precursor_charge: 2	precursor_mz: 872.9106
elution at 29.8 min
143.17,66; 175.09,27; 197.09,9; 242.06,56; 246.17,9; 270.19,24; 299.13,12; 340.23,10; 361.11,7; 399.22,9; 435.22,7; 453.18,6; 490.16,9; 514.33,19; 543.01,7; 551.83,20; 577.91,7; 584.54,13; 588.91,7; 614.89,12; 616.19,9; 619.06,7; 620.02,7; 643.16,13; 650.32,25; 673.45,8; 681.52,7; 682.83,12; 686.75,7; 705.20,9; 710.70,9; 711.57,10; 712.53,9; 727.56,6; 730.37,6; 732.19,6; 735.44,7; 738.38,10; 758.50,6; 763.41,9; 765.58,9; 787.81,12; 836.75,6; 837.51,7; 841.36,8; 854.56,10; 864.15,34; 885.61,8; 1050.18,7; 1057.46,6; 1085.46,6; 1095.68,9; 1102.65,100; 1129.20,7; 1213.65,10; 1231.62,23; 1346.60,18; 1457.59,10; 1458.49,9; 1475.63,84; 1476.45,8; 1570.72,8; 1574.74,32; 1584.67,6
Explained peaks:
ion	m/z
y1	175.09
y3	361.11
y4	490.16
y5	650.32
y6	763.41
y9	1102.65
y9²⁺	551.83
y10	1231.62
y10²⁺	616.19
y11	1346.60
y12	1475.63
y12²⁺	738.38
y13	1574.74
y13²⁺	787.81
b2	270.19
b3	399.22
b4	514.33
b7	854.56
b9	1095.68
b13	1570.72
y9-NH3	1085.46
y10-H2O	1213.65
y12-H2O	1457.59
b7-NH3	837.51
a1	143.17
a2	242.06
prec-H2O²⁺	864.15
y12-H2O iso1	1458.49
y12 iso1	1476.45
Match: (+57.02)-IVEDEPNKIC(+57.02)EADR - moderate
Observed mass: 1743.807 Da

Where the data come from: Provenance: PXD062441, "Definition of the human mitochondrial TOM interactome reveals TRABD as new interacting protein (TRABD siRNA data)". The sample derives from Homo sapiens. Recorded for this sample: strain: HEK293 Flp-In T-REx; material: whole cell lysate; medium: SILAC DMEM high glucose with 10% dialyzed FBS; time: 72 h after siRNA transfection; silac mix: TRABD siRNA versus non-targeting siRNA. Proteins were cut into peptides with trypsin. MS2 spectra: HCD, acquired on Orbitrap Ascend. Fragment m/z values are accurate only to about 0.5.